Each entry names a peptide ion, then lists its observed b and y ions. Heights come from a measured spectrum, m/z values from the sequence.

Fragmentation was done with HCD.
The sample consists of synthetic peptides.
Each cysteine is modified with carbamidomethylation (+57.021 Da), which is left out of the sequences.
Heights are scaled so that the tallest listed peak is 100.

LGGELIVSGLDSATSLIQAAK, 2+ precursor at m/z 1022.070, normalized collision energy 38
```text
* 147.113 | 6 = y1
* 171.113 | 12 = b2
* 218.150 | 8 = y2
* 228.134 | 17 = b3
* 289.187 | 10 = y3
* 357.177 | 100 = b4
* 417.246 | 27 = y4
* 470.261 | 51 = b5
* 530.330 | 24 = y5
* 583.345 | 9 = b6
* 643.414 | 8 = y6
* 730.446 | 9 = y7
* 831.493 | 8 = y8
* 902.531 | 3 = y9
* 989.563 | 9 = y10
* 1104.589 | 7 = y11
* 1274.695 | 8 = y13
* 1361.727 | 13 = y14
* 1460.796 | 9 = y15
* 1573.880 | 3 = y16
```

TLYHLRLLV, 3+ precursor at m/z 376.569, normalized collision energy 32
```text
* 118.086 | 14 = y1
* 215.139 | 7 = b2
* 231.170 | 4 = y2
* 375.753 | 92 = y6^2
* 392.727 | 13 = b6^2
* 449.269 | 3 = b7^2
* 457.285 | 16 = y7^2
* 500.355 | 26 = y4
* 513.827 | 4 = y8^2
* 515.261 | 1 = b4
* 613.440 | 100 = y5
* 750.498 | 55 = y6
* 784.446 | 2 = b6
* 897.531 | 1 = b7
* 913.562 | 9 = y7
```

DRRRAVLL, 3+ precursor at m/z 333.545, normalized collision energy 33
```text
* 132.102 | 100 = y1
* 245.186 | 13 = y2
* 292.672 | 8 = b4^2
* 328.191 | 18 = b5^2
* 377.725 | 48 = b6^2
* 434.267 | 28 = b7^2
```